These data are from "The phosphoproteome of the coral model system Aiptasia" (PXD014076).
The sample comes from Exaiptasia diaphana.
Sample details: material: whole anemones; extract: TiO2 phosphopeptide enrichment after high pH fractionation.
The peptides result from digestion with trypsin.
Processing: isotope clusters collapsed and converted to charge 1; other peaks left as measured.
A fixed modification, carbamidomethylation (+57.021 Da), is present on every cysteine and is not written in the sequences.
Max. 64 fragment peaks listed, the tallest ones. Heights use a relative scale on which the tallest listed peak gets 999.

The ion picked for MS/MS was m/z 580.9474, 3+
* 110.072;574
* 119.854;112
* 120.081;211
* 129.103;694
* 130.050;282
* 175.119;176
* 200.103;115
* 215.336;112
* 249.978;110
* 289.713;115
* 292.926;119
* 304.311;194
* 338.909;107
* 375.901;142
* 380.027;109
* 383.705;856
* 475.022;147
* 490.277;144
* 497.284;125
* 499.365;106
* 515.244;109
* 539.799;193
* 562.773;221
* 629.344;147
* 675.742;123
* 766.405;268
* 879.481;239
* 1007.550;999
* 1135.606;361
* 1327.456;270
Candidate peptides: {"MREIVHLQAGQCGNQ": 0.90}
Formula: C70H117N25O23S2; Bond coverage: 6 of 14; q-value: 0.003; Precursor neutral mass: 1739.820 Da; Order not fixed by the main ion series: M1-V5, Q11-Q15
Peak annotations: {"110.072": "immonium H", "130.050": "y1-NH3", "200.103": "internal-QA", "383.705": "b6²⁺", "539.799": "b9²⁺", "629.344": "b5", "766.405": "b6", "879.481": "b7", "1007.550": "b8", "1135.606": "b10"}